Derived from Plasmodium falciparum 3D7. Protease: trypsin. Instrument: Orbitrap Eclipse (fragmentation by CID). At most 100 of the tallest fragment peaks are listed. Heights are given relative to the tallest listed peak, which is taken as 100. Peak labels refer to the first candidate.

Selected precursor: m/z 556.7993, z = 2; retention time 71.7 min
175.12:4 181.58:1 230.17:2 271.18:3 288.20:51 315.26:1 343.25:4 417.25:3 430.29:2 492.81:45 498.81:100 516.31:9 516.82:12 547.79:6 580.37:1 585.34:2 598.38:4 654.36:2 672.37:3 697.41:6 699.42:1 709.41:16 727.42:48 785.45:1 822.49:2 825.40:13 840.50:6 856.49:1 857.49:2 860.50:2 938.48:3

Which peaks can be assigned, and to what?
y1 +R 175.12
y2 +L 288.20
y3 +E 417.25
y4 +V 516.31
b1 +[TMT6plex]-L 343.25
b2 +S 430.29
b5 +S[Phospho]VE 825.40
b6 +L 938.48
y2-NH3 271.18
y5-H3PO4 585.34
y6-H3PO4 672.37
b4-H3PO4 598.38
b5-H3PO4 727.42
b6-H3PO4 840.50
a1 315.26
prec-H2O 2+ 547.79
intact tag 230.17

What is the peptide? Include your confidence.
* [TMT6plex]-LSS[Phospho]VELR (prob. 98%)

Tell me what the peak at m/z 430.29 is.
The annotation at m/z 430.29 is b2, which stands for the first 2 residues (LS), charge 1+.

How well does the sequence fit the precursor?
-0.1 ppm, based on a calculated m/z of 556.7993.

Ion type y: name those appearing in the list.
y1, y2, y3 and y4.

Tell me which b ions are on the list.
b1, b2, b5 and b6.